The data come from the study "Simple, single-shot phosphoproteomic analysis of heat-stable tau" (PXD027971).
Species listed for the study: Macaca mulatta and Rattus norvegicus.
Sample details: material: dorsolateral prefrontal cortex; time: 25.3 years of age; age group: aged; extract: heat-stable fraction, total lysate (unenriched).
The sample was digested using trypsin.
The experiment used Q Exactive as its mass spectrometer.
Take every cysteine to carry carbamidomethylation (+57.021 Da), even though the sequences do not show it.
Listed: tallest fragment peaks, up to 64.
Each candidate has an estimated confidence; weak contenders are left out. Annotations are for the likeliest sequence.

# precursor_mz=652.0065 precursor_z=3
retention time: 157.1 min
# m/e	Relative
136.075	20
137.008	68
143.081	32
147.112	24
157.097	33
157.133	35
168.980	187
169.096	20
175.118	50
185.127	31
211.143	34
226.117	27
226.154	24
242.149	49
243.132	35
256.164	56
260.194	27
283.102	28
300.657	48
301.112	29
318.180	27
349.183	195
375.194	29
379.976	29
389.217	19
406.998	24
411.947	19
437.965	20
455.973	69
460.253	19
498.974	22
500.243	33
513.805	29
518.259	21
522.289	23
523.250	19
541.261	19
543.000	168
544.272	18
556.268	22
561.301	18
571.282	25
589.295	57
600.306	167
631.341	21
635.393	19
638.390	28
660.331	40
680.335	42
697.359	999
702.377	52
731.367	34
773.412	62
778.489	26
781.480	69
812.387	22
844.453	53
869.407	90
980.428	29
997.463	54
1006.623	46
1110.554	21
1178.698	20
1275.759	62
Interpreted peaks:
  175.118 y1
  375.194 y3
  600.306 y5
  300.657 y5²⁺
  697.359 y6
  349.183 y6²⁺
  812.387 y7
  869.407 y8
  997.463 y9
  1110.554 y10
  143.081 b2
  256.164 b3
  589.295 b6
  702.377 b7
  773.412 b8
  844.453 b9
  680.335 y6-NH3
  571.282 b6-H2O
  561.301 a6
  157.133 internal-AL-CO
  185.127 internal-AL
  226.117 internal-PQ
  242.149 internal-LQ
  243.132 internal-LE
  301.112 internal-QGD
  318.180 internal-GFL
  389.217 internal-GFLA
  523.250 internal-PPQAE
Rank 1: AALEGFLAALQGDPPQAER (99%)
PTMs: none | Elemental formula: C86H136N24O28 | Precursor mass error: +1.1 ppm | Observed mass: 1952.998 Da | Order taken from the database: E4-F6, P15-Q16, A17-E18